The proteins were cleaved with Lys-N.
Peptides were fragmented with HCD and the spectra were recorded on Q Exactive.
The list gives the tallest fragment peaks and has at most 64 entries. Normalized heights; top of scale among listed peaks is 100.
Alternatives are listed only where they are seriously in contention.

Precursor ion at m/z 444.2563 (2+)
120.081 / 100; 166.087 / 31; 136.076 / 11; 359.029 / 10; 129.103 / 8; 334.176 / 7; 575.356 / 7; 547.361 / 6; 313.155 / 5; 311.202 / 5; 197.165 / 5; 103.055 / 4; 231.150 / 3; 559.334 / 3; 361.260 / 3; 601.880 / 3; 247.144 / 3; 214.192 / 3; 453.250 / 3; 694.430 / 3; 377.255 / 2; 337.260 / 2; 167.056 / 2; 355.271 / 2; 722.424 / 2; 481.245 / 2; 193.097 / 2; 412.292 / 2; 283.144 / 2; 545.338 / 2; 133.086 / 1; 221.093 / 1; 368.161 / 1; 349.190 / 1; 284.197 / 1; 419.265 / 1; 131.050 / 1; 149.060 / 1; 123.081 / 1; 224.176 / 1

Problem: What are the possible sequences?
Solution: KILGYFF - 99%

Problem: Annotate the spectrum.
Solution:
120.08 → F immonium
136.08 → Y immonium
166.09 → y1
193.10 → int. GY-CO
214.19 → a2
221.09 → int. GY
224.18 → b2-H2O
284.20 → int. ILG
313.16 → y2
334.18 → int. LGY
337.26 → b3-H2O
355.27 → b3
368.16 → int. GYF
412.29 → b4
481.25 → int. LGYF
547.36 → a5
575.36 → b5
694.43 → a6
722.42 → b6